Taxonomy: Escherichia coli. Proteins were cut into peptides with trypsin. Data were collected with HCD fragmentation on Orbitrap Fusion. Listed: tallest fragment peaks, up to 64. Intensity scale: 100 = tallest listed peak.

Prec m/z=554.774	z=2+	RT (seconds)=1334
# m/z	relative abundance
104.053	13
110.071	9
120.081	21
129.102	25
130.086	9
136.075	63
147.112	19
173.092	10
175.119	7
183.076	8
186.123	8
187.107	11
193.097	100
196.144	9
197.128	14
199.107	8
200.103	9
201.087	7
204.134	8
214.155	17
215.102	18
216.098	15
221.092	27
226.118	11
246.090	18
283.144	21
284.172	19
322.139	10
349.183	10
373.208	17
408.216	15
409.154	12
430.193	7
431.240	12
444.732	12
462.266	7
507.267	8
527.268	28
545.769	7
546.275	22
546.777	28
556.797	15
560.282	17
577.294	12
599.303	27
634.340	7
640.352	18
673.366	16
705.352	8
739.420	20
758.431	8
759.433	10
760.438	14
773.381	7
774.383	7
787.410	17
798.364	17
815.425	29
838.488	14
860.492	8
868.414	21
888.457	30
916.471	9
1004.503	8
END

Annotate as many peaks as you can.
imm(H) 110.071 | imm(F) 120.081 | y1-H2O 129.102 | y1-NH3 130.086 | imm(Y) 136.075 | y1 147.112 | a2 193.097 | b2 221.092 | y2 284.172 | b3 322.139 | y3 431.240 | y7^2 444.732 | prec-H2O^2 545.769 | y4 560.282 | y5 673.366 | y6 787.410 | y7 888.457

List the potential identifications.
1. GYTNIEFHK (prob. 0.99)

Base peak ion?
m/z 193.097 = a2; the first 2 residues (GY), charge 1+, minus CO.

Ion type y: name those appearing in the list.
y1, y2, y3, y4, y5, y6 and y7.

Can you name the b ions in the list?
b2 and b3.

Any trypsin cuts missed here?
None were missed.